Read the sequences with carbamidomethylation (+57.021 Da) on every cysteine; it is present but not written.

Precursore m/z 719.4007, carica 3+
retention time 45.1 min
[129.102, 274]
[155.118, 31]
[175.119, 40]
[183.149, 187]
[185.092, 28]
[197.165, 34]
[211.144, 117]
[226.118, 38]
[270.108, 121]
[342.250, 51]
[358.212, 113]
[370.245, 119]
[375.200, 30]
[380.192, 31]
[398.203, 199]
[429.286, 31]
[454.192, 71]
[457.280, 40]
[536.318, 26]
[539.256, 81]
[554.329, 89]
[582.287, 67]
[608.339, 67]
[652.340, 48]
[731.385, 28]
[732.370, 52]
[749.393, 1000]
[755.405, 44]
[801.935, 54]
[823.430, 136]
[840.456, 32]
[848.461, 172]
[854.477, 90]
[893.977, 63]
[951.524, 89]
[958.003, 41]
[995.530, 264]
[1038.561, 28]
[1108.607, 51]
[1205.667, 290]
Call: KLGAPSPGDKPIFVPLSNYR
Match probability: 0.99
Calculated mass: 2155.1790 Da | Precursor error: +0.6 ppm | Intensity explained: 86% | Cleavages seen: 12 of 19 | Order not fixed by the main ion series: K1-L2, G3-A4, P5-S6, P7-D9, S17-Y19
Ions assigned: 175.119: y1; 183.149: int. PI-CO; 185.092: int. PS; 211.144: int. PI; 226.118: int. GAP; 270.108: int. PGD; 342.250: a4; 358.212: int. PIF; 370.245: b4; 375.200: y6++; 398.203: int. PGDK; 454.192: int. PSPGD; 457.280: int. PIFV; 536.318: b6-H2O; 539.256: y4; 554.329: b6; 582.287: int. PSPGDK; 608.339: int. PGDKPI; 652.340: y5; 731.385: y6-H2O; 732.370: y6-NH3; 749.393: y6; 801.935: y14++; 823.430: b9; 848.461: y7; 893.977: y16++; 951.524: b10; 958.003: y18++; 995.530: y8; 1108.607: y9; 1205.667: y10

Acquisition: The analysed material came from Homo sapiens. Ion dissociation was performed by HCD.